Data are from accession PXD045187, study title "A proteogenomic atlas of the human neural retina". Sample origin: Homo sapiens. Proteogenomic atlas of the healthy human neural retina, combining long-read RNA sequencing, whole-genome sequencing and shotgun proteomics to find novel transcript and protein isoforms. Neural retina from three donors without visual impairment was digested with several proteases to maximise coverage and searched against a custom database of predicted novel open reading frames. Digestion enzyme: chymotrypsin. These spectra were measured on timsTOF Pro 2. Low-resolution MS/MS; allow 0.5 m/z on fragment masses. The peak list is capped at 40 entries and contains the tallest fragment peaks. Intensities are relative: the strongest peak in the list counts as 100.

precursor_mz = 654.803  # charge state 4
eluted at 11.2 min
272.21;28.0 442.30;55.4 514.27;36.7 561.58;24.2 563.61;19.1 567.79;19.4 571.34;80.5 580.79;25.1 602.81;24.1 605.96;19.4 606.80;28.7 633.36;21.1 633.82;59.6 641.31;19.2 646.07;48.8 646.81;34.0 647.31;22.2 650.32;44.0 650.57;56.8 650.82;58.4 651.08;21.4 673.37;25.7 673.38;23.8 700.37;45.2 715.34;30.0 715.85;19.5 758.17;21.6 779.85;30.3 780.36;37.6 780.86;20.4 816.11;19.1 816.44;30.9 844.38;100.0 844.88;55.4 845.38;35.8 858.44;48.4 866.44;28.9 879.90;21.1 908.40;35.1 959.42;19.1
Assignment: SSSPVKKANDGEGGDEEAGTEEAVPR (fairly confident, 90%)
Mods: none | Formula: C105H170N32O46 | Monoisotopic mass: 2615.1947 Da | Explained intensity: 41% | Backbone bonds with an ion: 9 of 25 | Taxon: Homo sapiens | Neutral mass: 2615.183 Da | Cleavage: one end was not made by the enzyme | Residues whose order the peaks leave open: S1-D15, A23-V24, P25-R26
Peak identities: 272.21 is y2; 442.30 is y4; 563.61 is b17^3; 571.34 is y5; 650.57 is precursor-18^4; 700.37 is y6; 715.34 is b15^2; 779.85 is b16^2; 844.38 is b17^2; 858.44 is y8; 879.90 is b18^2; 908.40 is b19^2; 959.42 is b20^2